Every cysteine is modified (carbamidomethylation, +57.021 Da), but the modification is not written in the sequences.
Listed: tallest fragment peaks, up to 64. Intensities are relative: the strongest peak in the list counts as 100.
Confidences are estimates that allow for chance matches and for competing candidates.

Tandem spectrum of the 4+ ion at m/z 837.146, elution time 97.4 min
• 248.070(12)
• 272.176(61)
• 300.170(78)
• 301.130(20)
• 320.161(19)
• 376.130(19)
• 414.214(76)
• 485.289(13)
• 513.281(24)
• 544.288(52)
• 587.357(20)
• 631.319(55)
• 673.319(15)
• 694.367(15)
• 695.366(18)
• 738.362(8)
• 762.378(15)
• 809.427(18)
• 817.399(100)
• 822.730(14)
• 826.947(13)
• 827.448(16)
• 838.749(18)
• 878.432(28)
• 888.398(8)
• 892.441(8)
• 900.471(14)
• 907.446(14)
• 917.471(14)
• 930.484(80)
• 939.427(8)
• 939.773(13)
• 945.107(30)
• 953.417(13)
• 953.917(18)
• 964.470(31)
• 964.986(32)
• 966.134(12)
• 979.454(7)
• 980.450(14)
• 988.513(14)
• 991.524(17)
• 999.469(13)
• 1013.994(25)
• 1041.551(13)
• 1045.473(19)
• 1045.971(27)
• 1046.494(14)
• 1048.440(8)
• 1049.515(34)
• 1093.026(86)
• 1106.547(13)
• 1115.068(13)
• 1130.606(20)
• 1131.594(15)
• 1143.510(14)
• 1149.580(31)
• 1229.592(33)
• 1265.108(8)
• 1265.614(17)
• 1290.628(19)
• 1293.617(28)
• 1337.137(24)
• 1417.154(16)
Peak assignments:
544.288  y4
631.319  y5
817.399  y6
930.484  y7
1130.606  y9
1290.628  y10
695.366  y11^2
964.470  y16^2
1013.994  y17^2
1049.515  y18^2
1093.026  y19^2
1149.580  y20^2
1229.592  y21^2
1293.617  y23^2
1337.137  y24^2
1417.154  y25^2
945.107  y25^3
300.170  b2
414.214  b3
513.281  b4
673.319  b5
888.398  b8
1048.440  b9
1265.108  b23^2
1143.510  b10-18
272.176  a2
485.289  a4
248.070  int CS
301.130  int WN
376.130  int CSGA
1265.614  b23^2 isotope
Candidates, best first:
* IWNVCSGACLSAVDAHSQVCSILWSPHYK	high
Chemical formula: C147H221N41O43S3
Monoisotopic mass: 3344.5529 Da
Share of listed intensity explained: 67%
Protein's organism: Homo sapiens
Residues whose order the peaks leave open: I1-W2, G7-A8, D14-Q18, S21-I22, P26-K29

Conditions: Organism: Homo sapiens. Experimental condition: strain: U2OS; treatment: untreated; time: 0 h; extract: His10-SUMO-2 conjugate purification (denaturing). The proteins were cleaved with trypsin. The technique used to fragment the peptides was HCD.